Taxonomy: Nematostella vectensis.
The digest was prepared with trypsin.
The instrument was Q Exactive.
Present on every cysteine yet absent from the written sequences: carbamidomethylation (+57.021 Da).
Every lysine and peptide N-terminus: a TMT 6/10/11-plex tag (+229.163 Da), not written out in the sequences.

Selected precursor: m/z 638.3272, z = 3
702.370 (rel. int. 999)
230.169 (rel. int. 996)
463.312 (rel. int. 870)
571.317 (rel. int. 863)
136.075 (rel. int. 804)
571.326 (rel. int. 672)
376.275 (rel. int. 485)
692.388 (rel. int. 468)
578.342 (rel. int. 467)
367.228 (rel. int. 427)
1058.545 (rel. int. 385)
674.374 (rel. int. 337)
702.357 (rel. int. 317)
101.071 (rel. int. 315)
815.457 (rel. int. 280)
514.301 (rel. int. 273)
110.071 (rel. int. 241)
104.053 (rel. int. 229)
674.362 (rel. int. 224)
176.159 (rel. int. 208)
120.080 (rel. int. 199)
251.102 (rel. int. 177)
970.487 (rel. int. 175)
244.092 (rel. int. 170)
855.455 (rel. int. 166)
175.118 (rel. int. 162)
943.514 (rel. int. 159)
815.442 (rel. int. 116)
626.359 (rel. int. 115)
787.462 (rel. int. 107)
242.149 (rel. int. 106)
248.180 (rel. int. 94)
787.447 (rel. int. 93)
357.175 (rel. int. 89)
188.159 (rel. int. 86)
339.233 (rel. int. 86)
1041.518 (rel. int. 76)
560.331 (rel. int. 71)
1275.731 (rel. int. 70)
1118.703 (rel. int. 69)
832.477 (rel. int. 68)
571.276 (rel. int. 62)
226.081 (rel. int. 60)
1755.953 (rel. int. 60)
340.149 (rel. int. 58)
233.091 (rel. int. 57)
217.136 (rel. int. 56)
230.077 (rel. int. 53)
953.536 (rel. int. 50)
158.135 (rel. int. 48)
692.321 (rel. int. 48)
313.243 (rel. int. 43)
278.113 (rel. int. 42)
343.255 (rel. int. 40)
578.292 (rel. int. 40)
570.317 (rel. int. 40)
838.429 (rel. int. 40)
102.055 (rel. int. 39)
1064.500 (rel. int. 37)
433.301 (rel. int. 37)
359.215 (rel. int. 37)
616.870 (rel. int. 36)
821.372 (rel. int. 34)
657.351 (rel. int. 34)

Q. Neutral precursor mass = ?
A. Neutral mass = 3 × (m/z − 1.00728) = 1911.960 Da.

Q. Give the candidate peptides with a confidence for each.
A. HFGMLQDYNDSK (prob. 0.99)

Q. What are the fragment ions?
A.
101.071 Q immonium
104.053 M immonium
110.071 H immonium
120.080 F immonium
136.075 Y immonium
339.233 a1
367.228 b1
376.275 y1
463.312 y2
514.301 b2
560.331 y3-H2O
571.317 b3
578.342 y3
674.362 y4-H2O
674.374 a4
692.388 y4
702.357 b4
815.442 b5
838.429 y5-NH3
855.455 y5
943.514 b6
970.487 y6
1041.518 b7-NH3
1058.545 b7

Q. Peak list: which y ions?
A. y1, y2, y3, y4, y5 and y6.

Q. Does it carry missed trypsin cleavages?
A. Missed cleavages: none.